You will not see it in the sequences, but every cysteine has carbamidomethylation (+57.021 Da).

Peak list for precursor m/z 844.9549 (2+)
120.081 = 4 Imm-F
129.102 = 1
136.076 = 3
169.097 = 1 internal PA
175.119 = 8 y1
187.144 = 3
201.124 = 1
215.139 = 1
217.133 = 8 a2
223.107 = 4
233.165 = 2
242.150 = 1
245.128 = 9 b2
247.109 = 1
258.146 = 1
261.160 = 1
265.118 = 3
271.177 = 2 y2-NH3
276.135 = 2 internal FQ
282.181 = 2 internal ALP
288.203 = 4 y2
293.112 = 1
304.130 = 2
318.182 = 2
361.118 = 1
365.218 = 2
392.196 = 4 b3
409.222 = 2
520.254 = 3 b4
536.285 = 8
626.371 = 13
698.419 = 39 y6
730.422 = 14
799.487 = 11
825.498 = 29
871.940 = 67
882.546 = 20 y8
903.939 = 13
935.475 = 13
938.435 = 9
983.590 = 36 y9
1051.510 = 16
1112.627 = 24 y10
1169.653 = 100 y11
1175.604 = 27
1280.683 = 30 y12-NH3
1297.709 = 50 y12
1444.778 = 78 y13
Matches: {"PFFQGETALPALELR": "99%"}
PTMs: none | Elemental formula: C79H121N19O22 | Calculated mass: 1687.8934 Da | Neutral mass: 1687.895 Da

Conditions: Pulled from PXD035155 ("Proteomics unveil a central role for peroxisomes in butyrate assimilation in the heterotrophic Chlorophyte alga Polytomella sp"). Sample origin: Polytomella sp. SAG 198.80. Sample details: strain: SAG 198.80; material: cells; medium: HAP medium with acetate (1 gC/L); time: exponential growth phase. The digestion used trypsin. Tandem mass spectra were obtained on Q Exactive HF.